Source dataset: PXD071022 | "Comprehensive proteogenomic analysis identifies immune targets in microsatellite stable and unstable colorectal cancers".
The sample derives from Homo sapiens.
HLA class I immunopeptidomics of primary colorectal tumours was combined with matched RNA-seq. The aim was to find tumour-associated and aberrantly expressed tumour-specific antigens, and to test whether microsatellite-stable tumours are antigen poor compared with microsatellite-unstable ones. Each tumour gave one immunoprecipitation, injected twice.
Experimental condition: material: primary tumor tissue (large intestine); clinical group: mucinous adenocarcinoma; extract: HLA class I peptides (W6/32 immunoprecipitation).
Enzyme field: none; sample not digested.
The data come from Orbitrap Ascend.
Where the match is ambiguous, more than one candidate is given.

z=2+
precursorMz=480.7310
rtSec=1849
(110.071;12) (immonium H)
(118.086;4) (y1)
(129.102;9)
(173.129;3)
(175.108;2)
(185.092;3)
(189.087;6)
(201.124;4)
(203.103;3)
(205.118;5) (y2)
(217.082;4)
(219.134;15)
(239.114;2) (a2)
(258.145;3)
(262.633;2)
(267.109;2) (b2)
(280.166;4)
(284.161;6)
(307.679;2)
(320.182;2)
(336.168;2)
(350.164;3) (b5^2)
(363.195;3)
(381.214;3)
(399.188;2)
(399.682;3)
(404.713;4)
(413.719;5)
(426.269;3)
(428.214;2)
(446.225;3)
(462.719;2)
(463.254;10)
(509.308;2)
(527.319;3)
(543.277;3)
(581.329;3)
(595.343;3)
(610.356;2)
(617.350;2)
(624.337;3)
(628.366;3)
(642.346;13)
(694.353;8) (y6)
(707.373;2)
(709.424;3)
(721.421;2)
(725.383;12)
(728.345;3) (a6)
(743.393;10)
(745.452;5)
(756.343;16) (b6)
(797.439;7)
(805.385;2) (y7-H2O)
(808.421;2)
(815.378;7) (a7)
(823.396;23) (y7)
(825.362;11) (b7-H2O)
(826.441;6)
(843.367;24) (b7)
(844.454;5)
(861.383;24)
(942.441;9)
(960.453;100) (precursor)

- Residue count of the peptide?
  A total of 8 residues.

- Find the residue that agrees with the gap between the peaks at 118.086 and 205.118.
  Here the gap is 87.032, a match for serine (S) with its residue mass of 87.032.

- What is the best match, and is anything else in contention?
  HEREFGSV (prob. 99%)
Looks chimeric with: SEKPTVTTV, charge 2, m/z 481.26; its peaks: b2 217.082, y2 219.134, y3 320.182, b5 543.277, y6 617.350, b6 642.346, b7 743.393